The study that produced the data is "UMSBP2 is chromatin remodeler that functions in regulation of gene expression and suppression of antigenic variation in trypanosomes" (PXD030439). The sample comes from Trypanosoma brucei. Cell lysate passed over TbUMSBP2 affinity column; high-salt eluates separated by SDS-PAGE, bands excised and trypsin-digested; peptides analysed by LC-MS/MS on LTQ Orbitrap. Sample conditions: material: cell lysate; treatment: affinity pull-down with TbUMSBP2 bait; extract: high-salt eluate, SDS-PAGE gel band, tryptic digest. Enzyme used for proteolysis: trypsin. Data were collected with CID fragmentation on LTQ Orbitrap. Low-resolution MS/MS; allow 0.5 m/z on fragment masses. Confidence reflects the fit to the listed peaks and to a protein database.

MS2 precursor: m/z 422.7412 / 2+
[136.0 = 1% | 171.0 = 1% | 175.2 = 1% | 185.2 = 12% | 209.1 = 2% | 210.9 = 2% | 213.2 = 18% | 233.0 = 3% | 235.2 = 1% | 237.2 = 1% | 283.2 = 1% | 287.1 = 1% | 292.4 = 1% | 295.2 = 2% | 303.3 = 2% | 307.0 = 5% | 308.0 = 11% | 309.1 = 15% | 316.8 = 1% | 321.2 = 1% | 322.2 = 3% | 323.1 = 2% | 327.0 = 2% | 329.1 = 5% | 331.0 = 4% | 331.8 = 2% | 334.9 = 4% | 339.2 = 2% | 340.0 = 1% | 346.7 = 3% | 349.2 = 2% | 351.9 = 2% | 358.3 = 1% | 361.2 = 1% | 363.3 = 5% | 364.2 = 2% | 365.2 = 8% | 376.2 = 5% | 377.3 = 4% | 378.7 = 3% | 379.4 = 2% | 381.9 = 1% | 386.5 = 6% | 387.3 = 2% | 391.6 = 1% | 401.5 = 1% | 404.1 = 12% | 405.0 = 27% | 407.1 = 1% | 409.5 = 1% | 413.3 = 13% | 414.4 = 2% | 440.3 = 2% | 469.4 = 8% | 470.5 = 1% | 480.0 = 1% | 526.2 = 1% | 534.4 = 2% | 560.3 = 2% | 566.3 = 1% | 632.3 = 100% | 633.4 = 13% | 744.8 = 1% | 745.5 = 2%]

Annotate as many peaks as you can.
a2 at 185.2, b2 at 213.2, y3 at 329.1, y6 at 632.3, y6 isotope at 633.4, y7 at 745.5

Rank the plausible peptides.
VLM[+15.9949]VGGPR
Estimated confidence: 0.85
Next best: something unlisted [0.15]